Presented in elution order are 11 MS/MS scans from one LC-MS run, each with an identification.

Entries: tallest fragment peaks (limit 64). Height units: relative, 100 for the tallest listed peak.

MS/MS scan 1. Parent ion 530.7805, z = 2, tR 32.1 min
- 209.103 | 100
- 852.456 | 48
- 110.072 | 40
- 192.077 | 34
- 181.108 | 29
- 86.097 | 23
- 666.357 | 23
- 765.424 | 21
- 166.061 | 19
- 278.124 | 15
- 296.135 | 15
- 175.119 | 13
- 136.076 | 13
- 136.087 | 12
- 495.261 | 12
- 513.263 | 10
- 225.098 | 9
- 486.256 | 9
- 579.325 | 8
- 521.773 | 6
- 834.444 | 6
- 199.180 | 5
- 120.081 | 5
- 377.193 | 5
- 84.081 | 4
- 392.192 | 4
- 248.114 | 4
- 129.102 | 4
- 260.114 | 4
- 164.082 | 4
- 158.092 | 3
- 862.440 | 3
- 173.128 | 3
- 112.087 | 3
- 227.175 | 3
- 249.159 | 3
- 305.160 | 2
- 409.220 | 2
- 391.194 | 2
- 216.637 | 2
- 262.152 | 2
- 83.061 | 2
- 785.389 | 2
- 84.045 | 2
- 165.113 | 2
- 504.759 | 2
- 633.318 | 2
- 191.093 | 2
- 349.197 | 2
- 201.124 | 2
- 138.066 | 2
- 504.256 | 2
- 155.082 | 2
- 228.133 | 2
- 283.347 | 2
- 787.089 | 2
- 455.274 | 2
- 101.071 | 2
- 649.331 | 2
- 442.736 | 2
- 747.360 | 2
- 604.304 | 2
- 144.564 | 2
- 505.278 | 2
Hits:
1) AHSVSGLSFR (0.99)
Calculated monoisotopic mass: 1059.5461 Da | Stretches of unproven order: G6-L7, S8-F9
Ion assignments:
  209.103 b2
  852.456 y8
  110.072 immonium H
  181.108 a2
  86.097 immonium L/I
  666.357 y6
  765.424 y7
  278.124 b3-H2O
  296.135 b3
  175.119 y1
  495.261 y9^2+
  225.098 int(HS)
  486.256 y9-H2O^2+
  579.325 y5
  521.773 precursor-H2O^2+
  834.444 y8-H2O
  120.081 immonium F
  377.193 b4-H2O
  392.192 y3-NH3
  158.092 y1-NH3
  173.128 int(LS-CO)
  112.087 immonium R-NH3
  305.160 y2-NH3
  409.220 y3
  191.093 b2-H2O
  201.124 int(LS)
  649.331 y6-NH3
  505.278 y4-NH3

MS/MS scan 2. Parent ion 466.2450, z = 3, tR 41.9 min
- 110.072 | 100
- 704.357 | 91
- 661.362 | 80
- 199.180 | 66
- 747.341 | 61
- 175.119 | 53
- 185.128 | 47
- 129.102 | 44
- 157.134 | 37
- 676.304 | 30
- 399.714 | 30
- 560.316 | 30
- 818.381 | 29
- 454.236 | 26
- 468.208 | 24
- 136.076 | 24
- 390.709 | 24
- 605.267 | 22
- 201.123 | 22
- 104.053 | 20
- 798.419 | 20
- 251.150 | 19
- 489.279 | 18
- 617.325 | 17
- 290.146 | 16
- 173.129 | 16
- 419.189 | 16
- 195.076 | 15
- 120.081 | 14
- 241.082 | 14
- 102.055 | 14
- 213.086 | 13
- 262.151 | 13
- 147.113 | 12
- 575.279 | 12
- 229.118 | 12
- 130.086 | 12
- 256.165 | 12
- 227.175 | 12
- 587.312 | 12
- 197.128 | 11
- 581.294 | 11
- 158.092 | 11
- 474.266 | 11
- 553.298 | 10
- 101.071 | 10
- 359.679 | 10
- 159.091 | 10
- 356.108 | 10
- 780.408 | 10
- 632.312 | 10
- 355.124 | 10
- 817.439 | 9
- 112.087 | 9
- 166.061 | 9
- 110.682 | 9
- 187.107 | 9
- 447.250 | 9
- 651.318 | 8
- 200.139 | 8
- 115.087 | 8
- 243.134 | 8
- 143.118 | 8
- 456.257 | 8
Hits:
1) QEDIIHTANLSR (0.99)
Calculated monoisotopic mass: 1395.7106 Da | Stretches of unproven order: Q1-I4, N9-L10
Ion assignments:
  110.072 immonium H
  661.362 y6
  175.119 y1
  399.714 y7^2+
  560.316 y5
  468.208 b4-H2O
  390.709 y7-H2O^2+
  798.419 y7
  489.279 y4
  241.082 b2-NH3
  102.055 immonium E
  262.151 y2
  581.294 b5-H2O
  158.092 y1-NH3
  101.071 a1
  359.679 b6-H2O^2+
  356.108 b3-NH3
  780.408 y7-H2O
  355.124 b3-H2O
  112.087 immonium R-NH3
  447.250 y8-H2O^2+
  456.257 y8^2+
Likely co-fragmented peptide: LAAAWEDR (2+, m/z 466.23): b2 185.128, b3 256.165, y2 290.146, y3 419.189, y4 605.267, y5 676.304, y6 747.341, y7 818.381

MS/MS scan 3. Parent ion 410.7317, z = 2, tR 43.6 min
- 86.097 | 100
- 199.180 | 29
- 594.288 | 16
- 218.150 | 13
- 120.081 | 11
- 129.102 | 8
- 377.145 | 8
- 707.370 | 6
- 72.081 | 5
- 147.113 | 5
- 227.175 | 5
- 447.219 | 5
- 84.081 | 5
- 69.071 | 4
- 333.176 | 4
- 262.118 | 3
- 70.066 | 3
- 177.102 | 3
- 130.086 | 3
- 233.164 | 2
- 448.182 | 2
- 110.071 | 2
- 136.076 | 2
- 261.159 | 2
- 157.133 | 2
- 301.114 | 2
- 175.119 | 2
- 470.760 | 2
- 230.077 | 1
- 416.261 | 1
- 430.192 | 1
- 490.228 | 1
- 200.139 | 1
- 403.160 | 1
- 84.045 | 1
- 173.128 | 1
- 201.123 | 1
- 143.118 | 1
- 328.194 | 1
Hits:
1) ILFNDAK (0.99)
Calculated monoisotopic mass: 819.4491 Da | Stretches of unproven order: none
Ion assignments:
  86.097 immonium L/I
  199.180 a2
  594.288 y5
  218.150 y2
  120.081 immonium F
  129.102 y1-H2O
  377.145 int(FND)
  707.370 y6
  147.113 y1
  227.175 b2
  447.219 y4
  84.081 immonium K-NH3
  333.176 y3
  262.118 int(FN)
  130.086 y1-NH3
  233.164 int(LF-CO)
  448.182 int(FNDA)
  261.159 int(LF)
  301.114 int(NDA)
  230.077 int(ND)
  430.192 y4-NH3
  490.228 int(LFND)
  200.139 y2-H2O
  201.123 y2-NH3

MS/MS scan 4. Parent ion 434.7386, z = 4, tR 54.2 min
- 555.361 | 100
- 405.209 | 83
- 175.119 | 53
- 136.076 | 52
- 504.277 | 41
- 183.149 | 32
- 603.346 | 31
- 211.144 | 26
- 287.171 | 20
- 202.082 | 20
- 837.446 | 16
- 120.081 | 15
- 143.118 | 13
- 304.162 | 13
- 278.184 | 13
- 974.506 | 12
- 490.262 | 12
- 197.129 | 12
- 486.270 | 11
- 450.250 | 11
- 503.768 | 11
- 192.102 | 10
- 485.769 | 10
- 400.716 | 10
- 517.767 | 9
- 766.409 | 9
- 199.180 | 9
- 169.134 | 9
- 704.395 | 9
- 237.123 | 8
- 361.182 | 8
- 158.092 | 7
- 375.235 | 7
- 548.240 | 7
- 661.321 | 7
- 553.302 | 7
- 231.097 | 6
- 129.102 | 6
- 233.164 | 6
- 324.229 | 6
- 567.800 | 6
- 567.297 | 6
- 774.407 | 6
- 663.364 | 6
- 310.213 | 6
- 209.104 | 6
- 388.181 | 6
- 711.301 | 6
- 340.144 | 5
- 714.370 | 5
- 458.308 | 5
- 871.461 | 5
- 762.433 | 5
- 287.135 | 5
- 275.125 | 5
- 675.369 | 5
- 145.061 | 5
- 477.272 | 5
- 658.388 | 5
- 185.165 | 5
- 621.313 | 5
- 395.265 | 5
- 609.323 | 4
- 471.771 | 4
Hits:
1) VPLIAMHHAYVVTER (0.99)
Calculated monoisotopic mass: 1734.9239 Da | Stretches of unproven order: V1-P2, I4-H7
Ion assignments:
  405.209 y3
  175.119 y1
  136.076 immonium Y
  504.277 y4
  183.149 int(PL-CO)
  603.346 y5
  211.144 int(PL)
  837.446 y7
  304.162 y2
  974.506 y8
  197.129 b2
  486.270 y4-H2O
  450.250 b8^2+
  485.769 b9^2+
  766.409 y6
  169.134 a2
  158.092 y1-NH3
  231.097 int(TE)
  324.229 int(PLI)
  567.800 b10^2+ M+1
  567.297 b10^2+
  663.364 int(PLIAMH)
  310.213 b3
  209.104 int(HA)
  388.181 y3-NH3
  340.144 int(AMH)
  762.433 b7
  287.135 y2-NH3
  275.125 int(HH)
  395.265 int(PLIA)

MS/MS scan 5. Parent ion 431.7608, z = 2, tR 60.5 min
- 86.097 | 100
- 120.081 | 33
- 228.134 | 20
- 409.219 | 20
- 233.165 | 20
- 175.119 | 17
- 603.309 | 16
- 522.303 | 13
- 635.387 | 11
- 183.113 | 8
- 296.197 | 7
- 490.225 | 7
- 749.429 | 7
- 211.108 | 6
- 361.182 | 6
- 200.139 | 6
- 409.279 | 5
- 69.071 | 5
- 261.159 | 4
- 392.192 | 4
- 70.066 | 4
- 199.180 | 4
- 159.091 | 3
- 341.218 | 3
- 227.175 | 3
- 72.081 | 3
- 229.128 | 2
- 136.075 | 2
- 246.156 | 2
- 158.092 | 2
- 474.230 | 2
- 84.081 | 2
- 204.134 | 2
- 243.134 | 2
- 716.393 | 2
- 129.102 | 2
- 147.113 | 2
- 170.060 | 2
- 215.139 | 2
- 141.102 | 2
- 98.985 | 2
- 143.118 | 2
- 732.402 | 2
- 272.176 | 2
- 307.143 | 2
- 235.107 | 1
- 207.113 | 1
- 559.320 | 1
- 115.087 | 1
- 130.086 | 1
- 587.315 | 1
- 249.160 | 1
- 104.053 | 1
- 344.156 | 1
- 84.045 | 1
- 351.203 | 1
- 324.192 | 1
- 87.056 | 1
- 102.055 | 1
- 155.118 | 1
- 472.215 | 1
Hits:
1) INLIYAR (0.99)
Calculated monoisotopic mass: 861.5072 Da | Stretches of unproven order: none
Ion assignments:
  86.097 immonium L/I
  228.134 b2
  409.219 y3
  175.119 y1
  522.303 y4
  635.387 y5
  749.429 y6
  211.108 b2-NH3
  200.139 a2
  392.192 y3-NH3
  199.180 int(LI-CO)
  341.218 b3
  227.175 int(LI)
  229.128 y2-NH3
  136.075 immonium Y
  246.156 y2
  158.092 y1-NH3
  732.402 y6-NH3
  235.107 int(YA)
  207.113 int(YA-CO)
  324.192 b3-NH3
  87.056 immonium N

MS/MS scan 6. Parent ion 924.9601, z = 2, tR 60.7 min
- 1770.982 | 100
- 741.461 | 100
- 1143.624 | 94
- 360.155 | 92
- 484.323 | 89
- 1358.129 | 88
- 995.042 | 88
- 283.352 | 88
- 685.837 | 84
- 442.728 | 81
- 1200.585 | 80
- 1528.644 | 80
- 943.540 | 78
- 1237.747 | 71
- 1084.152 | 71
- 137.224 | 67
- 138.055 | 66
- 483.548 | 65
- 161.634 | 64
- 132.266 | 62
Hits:
1) EFTAEQEAAMKEPIVR (0.90)
Calculated monoisotopic mass: 1847.9087 Da | Stretches of unproven order: E1-Q6, E7-A8, A9-M10, K11-E12, P13-R16
Ion assignments:
  741.461 y6
  1143.624 y10
  360.155 b3-H2O
  484.323 y4
  943.540 y8

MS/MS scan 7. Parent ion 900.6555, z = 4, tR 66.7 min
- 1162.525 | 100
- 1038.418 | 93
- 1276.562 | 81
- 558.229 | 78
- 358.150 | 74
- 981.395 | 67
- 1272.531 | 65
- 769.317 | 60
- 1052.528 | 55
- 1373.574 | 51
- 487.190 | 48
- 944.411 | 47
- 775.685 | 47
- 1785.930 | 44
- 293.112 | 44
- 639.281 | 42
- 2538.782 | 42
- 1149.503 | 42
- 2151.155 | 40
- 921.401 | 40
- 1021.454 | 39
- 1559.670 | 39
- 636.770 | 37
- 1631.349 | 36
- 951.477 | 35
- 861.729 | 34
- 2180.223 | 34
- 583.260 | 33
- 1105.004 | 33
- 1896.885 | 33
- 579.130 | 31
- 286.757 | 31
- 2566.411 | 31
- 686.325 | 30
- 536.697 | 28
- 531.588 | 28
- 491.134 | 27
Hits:
1) GHYEAKEEGFQPGGASLHSIMTPHGPDGEC(cam)FEK (0.90)
Calculated monoisotopic mass: 3598.5882 Da | Stretches of unproven order: G1-Y3, G9-Q11, P12-A15, S16-L17, H18-M21, P23-H24, P26-D27, G28-E29, C30-K33
Ion assignments:
  1162.525 y22^2+
  1038.418 y9
  1276.562 b11
  558.229 b5
  358.150 b3
  981.395 y8
  1272.531 y11
  769.317 y6
  1373.574 y12
  487.190 b4
  944.411 b8
  293.112 int(YE)
  921.401 y16^2+
  1021.454 y18^2+
  636.770 y11^2+
  583.260 y4
  1105.004 b21-H2O^2+
  686.325 b6

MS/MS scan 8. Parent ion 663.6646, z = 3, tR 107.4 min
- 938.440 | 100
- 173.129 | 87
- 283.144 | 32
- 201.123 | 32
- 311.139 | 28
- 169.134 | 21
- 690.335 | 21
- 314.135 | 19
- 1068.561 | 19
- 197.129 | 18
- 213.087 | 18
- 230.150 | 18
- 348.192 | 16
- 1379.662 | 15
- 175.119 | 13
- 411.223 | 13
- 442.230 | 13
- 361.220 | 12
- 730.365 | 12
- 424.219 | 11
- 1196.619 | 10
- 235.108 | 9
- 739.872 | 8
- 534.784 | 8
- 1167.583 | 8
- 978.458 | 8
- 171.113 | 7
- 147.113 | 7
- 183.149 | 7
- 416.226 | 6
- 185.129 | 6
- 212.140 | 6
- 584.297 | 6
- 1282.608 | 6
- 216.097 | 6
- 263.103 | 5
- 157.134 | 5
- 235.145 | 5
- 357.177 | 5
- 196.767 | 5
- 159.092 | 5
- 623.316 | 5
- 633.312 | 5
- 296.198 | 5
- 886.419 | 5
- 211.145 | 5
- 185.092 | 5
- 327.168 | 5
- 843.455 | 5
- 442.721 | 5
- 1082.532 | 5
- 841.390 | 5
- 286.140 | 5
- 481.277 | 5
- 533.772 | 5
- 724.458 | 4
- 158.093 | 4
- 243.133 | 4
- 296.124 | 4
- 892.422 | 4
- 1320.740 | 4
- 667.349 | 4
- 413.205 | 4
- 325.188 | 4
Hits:
1) SIFYVPDTKPSMFDVSR (0.99)
Calculated monoisotopic mass: 1987.9713 Da | Stretches of unproven order: S1-I2, S11-M12, F13-D14, V15-S16
Ion assignments:
  938.440 y8
  173.129 a2
  283.144 int(FY-CO)
  201.123 b2
  311.139 int(FY)
  169.134 int(VP-CO)
  690.335 y12^2+
  314.135 int(PDT)
  197.129 int(VP)
  213.087 int(PD)
  230.150 int(TK)
  348.192 b3
  1379.662 y12
  175.119 y1
  442.230 int(PDTK)
  361.220 y3
  235.108 int(FD-CO)
  739.872 y13^2+
  1167.583 y10
  212.140 int(TK-H2O)
  584.297 y10^2+
  1282.608 y11
  263.103 int(FD)
  623.316 y5
  886.419 y15-NH3^2+
  185.092 int(PS)
  841.390 y7
  533.772 y9^2+
  158.093 y1-NH3
  296.124 int(PDT-H2O)
  413.205 int(VPDT)
Likely co-fragmented peptide: LGVPVVDIGAPQLSMHSIR (3+, m/z 663.70): b2 171.113, y6 730.365, y7 843.455, y9 1068.561, y11 1196.619

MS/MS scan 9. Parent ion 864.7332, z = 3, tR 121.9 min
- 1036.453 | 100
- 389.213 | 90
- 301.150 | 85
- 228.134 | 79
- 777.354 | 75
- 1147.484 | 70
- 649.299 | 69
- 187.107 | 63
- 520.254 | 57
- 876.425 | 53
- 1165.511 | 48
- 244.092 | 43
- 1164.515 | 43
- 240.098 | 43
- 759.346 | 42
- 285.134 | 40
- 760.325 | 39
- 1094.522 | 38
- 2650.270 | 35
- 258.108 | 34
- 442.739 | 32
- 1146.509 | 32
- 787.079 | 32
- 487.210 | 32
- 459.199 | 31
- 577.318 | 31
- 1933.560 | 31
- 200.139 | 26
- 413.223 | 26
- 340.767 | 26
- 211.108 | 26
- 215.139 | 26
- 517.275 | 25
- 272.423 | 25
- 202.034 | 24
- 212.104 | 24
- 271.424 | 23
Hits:
1) SVNLDQWTQEQVQC(cam)VQEMGNAK (0.90)
Calculated monoisotopic mass: 2591.1744 Da | Stretches of unproven order: S1-V2, L4-V12, G19-K22
Ion assignments:
  1036.453 y9
  389.213 y4
  301.150 b3
  228.134 int(NL)
  777.354 y7
  1147.484 y10-NH3
  649.299 y6
  187.107 b2
  520.254 y5
  876.425 y8
  1165.511 y10 M+1
  244.092 int(DQ)
  1164.515 y10
  240.098 int(QE-H2O)
  759.346 y7-H2O
  760.325 y7-NH3
  258.108 int(QE)
  200.139 y2-H2O

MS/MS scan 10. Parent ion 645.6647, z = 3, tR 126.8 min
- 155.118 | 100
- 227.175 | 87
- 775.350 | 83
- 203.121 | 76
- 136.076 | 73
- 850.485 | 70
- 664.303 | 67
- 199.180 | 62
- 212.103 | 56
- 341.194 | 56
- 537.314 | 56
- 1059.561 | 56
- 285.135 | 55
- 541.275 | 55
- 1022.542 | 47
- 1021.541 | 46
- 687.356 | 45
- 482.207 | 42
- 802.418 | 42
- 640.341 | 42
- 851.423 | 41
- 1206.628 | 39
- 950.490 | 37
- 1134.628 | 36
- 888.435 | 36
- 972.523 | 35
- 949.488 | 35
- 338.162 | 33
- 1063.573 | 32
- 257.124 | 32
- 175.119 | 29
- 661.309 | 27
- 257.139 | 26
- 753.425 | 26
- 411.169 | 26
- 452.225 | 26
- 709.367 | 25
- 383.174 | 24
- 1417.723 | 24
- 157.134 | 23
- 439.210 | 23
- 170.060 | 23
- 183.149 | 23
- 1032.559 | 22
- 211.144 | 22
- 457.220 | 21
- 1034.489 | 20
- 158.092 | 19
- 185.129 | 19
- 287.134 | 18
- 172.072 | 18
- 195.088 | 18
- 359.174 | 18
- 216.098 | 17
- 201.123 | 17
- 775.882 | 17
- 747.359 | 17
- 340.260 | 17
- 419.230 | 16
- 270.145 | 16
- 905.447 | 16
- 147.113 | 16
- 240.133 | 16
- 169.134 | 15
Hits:
1) VMSSLPNFSGIFTHLER (0.90)
Calculated monoisotopic mass: 1933.9720 Da | Stretches of unproven order: V1-L5, P6-N7, G10-I11, F12-E16
Ion assignments:
  203.121 a2
  1059.561 y9
  802.418 y6
  1206.628 y10
  972.523 y8
  175.119 y1
  709.367 y12^2+
  1417.723 y12
  158.092 y1-NH3
  287.134 y2-NH3
Likely co-fragmented peptide: HFATFGNLSTNAAILGNPLVAEHGK (4+, m/z 645.59): y1 147.113, b2 285.135, y3 341.194, b4 457.220, y5 541.275, y6 640.341, b6 661.309, y7 753.425, b7 775.350, y8 850.485, b8 888.435, y10 1021.541, y11 1134.628

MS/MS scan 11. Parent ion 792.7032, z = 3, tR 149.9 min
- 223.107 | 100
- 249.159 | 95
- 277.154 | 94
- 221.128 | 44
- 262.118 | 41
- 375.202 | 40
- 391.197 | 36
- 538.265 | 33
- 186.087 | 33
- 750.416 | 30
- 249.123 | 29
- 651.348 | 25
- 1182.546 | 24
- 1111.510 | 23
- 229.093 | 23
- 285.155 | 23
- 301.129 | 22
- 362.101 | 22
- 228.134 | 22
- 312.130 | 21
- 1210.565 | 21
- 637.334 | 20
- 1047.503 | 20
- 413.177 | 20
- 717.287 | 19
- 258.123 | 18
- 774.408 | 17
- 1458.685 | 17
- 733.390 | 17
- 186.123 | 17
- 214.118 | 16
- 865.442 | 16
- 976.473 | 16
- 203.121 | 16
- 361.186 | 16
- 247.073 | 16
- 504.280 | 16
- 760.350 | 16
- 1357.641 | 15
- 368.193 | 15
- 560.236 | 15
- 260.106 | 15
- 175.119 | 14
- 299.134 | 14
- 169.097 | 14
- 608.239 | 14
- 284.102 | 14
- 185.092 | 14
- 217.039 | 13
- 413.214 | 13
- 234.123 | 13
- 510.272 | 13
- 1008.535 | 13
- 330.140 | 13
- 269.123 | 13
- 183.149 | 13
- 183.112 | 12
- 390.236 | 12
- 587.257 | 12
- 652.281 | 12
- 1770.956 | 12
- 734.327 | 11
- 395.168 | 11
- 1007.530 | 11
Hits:
1) IYINFVDMDAANVAWNNTTFG (0.90)
Calculated monoisotopic mass: 2375.0892 Da | Stretches of unproven order: I1-Y2, M8-D9, A11-T19, F20-G21
Ion assignments:
  223.107 y2
  249.159 a2
  277.154 b2
  375.202 int(INF)
  391.197 int(YIN)
  538.265 int(YINF)
  750.416 b6
  651.348 b5
  1182.546 b10
  1111.510 b9
  285.155 int(ANV)
  362.101 int(DMD)
  312.130 int(NNT-H2O)
  733.390 b6-NH3
  865.442 b7
  361.186 int(NFV)
  504.280 b4
  330.140 int(NNT)
  390.236 b3

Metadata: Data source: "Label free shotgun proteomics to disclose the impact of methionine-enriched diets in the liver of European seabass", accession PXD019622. Derived from Dicentrarchus labrax. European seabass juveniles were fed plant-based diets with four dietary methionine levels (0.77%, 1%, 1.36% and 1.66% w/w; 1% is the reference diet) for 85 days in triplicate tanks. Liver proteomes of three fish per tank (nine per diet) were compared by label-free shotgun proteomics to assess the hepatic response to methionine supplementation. Experimental condition: material: liver; time: 85 days of feeding. The proteins underwent trypsin digestion. Spectra were acquired on Q Exactive.